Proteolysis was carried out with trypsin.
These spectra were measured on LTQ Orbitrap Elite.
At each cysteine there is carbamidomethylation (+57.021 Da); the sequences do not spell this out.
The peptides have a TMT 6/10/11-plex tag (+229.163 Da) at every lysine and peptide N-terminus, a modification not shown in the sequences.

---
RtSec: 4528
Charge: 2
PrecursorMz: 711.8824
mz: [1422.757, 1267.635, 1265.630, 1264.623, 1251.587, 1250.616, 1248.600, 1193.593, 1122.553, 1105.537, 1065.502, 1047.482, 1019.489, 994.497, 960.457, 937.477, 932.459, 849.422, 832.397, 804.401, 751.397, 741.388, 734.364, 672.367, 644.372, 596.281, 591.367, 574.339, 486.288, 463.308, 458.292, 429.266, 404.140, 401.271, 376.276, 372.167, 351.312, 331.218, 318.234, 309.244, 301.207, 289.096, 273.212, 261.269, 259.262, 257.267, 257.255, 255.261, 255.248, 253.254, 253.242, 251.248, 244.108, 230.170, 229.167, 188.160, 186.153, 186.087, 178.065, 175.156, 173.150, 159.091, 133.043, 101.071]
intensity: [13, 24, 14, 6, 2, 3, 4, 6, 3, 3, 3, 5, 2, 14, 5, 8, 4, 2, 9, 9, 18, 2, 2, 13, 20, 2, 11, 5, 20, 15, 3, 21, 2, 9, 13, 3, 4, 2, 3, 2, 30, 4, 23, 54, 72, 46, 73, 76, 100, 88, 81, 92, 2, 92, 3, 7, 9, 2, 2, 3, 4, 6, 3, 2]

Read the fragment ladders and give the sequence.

The precursor ion at m/z 711.8824 carries charge 2+, so its neutral mass is 1421.750 Da.

The y ions, taken from the C-terminus, build up from water plus a proton (19.018):
y1 376.276: +357.258 = K(+229.16)
y2 463.308: +87.032 = S
y3 591.367: +128.059 = Q
y4 751.397: +160.030 = C(+57.02)
y5 937.477: +186.080 = W
y6 994.497: +57.020 = G
y7 1122.553: +128.056 = Q
Between the last y ion and the whole peptide (MH+): 300.20 = A with the terminal +229.16

b ladder (N-terminus first), start = proton (1.007):
b1 301.207: +300.200 = A with the terminal +229.16
b2 429.266: +128.059 = Q
b3 486.288: +57.022 = G
b4 672.367: +186.079 = W
b5 832.397: +160.030 = C(+57.02)
b6 960.457: +128.060 = Q
b7 1047.482: +87.025 = S
Last b ion to whole peptide (MH+, less water): 357.26 = K(+229.16)

The matched sequence, AQGWCQSK, has a theoretical mass of 1421.749 Da.

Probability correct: 99%
Ion assignments:
376.276  y1 +K
463.308  y2 +S
591.367  y3 +Q
751.397  y4 +C
937.477  y5 +W
994.497  y6 +G
1122.553  y7 +Q
301.207  b1 +A
429.266  b2 +Q
486.288  b3 +G
672.367  b4 +W
832.397  b5 +C
960.457  b6 +Q
1047.482  b7 +S
574.339  y3-NH3
734.364  y4-NH3
1105.537  y7-NH3
273.212  a1
401.271  a2
458.292  a3
644.372  a4
804.401  a5
932.459  a6
1019.489  a7
1422.757  p
101.071  Q immonium
133.043  C(cam) immonium
159.091  W immonium
230.170  intact tag